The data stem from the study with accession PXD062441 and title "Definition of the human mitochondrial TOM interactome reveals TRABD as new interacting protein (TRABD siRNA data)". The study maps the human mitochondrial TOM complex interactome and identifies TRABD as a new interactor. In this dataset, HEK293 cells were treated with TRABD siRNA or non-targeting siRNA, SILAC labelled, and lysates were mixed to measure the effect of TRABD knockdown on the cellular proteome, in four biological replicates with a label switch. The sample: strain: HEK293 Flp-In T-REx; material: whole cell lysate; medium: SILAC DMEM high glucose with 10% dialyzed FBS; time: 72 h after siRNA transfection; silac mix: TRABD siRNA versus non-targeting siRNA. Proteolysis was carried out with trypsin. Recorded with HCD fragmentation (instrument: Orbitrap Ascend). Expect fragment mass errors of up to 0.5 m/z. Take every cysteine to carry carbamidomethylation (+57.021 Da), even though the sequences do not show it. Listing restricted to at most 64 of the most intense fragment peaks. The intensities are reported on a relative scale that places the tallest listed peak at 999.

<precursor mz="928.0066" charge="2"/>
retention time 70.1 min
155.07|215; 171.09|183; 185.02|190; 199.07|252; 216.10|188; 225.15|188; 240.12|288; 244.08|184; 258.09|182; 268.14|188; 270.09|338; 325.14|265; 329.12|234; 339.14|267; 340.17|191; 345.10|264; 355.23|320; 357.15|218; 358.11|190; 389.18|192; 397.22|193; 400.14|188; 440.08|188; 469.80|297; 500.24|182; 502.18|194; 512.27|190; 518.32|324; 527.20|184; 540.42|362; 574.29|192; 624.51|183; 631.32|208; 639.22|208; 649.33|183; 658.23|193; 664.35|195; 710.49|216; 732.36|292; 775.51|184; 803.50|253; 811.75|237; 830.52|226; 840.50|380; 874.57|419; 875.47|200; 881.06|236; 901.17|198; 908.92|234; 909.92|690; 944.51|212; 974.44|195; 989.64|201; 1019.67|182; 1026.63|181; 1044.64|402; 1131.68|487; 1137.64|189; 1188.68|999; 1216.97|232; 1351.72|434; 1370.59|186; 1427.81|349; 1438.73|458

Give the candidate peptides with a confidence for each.
IGVFSYGSGLAATLYSLK[Label:13C(6)15N(2)] [almost certain]

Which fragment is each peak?
y12	1188.68
y11	1131.68
y14	1438.73
y13	1351.72
y8	874.57
y10	1044.64
b3	270.09
y4	518.32
y3	355.23
y6	732.36
y7	803.50
y1	155.07
y5	631.32
y8+i	875.47
a4	389.18
y2	268.14
b2	171.09
b6-H2O	649.33
y4-H2O	500.24
y10-H2O	1026.63

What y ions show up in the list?
y1, y2, y3, y4, y5, y6, y7, y8, y10, y11, y12, y13 and y14.

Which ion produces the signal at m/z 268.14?
That's y2 at m/z 268.14, in other words the last 2 residues (LK), charge 1+.

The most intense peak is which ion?
m/z 1188.68 is labelled y12, which refers to the last 12 residues (GSGLAATLYSLK), charge 1+.

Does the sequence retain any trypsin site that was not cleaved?
No site was missed.